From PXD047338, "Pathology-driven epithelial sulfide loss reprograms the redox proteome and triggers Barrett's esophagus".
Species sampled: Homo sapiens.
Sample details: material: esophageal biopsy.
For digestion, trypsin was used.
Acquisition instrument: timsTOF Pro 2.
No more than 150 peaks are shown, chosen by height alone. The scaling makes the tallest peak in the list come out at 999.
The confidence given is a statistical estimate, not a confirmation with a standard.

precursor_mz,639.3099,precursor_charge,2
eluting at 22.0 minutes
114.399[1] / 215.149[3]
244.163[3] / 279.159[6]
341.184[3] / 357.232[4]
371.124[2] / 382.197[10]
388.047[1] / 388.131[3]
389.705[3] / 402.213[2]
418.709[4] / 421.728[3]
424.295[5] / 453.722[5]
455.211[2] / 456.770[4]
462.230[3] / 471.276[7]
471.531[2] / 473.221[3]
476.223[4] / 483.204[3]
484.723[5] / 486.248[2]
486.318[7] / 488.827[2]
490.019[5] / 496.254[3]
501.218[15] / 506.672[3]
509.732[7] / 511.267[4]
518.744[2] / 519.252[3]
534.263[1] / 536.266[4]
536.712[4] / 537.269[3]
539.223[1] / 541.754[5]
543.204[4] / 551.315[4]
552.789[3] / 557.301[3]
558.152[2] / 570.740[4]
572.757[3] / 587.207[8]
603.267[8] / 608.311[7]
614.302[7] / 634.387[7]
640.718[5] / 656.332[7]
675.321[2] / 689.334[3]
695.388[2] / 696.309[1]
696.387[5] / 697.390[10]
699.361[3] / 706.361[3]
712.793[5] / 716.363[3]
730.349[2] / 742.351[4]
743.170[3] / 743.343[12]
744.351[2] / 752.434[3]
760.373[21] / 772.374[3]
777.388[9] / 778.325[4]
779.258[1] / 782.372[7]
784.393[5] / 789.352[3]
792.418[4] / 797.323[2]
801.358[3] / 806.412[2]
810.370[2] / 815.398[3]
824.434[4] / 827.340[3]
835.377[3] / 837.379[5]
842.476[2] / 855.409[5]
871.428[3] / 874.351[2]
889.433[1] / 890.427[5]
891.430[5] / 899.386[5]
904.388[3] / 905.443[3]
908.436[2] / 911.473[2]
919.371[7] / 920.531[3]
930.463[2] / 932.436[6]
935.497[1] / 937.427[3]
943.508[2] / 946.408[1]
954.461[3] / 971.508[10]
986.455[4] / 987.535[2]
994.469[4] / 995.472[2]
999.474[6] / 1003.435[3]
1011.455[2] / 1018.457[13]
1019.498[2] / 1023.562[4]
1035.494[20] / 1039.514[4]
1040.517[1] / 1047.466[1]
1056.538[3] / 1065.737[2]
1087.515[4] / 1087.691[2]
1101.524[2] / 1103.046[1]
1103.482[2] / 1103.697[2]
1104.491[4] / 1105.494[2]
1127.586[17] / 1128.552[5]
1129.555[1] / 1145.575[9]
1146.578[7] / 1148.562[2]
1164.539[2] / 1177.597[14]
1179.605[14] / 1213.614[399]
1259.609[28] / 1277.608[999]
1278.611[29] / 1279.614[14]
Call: LEEELEGM(+15.99)RR (prob. 90%)
Mods: oxidation on M8 | Formula: C51H88N16O20S | Monoisotopic mass: 1276.6082 Da | Precursor mass error: -2.3 ppm | Protein's organism: Homo sapiens | Precursor neutral mass: 1276.605 Da
Assigned peaks:
prec: 1277.608
prec iso1: 1278.611
y(6)-NH3: 760.373
y(8): 1035.494
b(4): 501.218
prec iso2: 1279.614
y(8)-NH3: 1018.457
b(6): 743.343
b(5): 614.302
y(8)-NH3²⁺: 509.732
y(4)-CH4SO: 471.276
b(7)-H2O: 782.372
y(7)²⁺: 453.722
y(7)-CH4SO²⁺: 421.728
a(4): 473.221
b(4)-H2O: 483.204
b(9): 1103.482
y(9): 1164.539
b(6) iso1: 744.351
y(7)-NH3: 889.433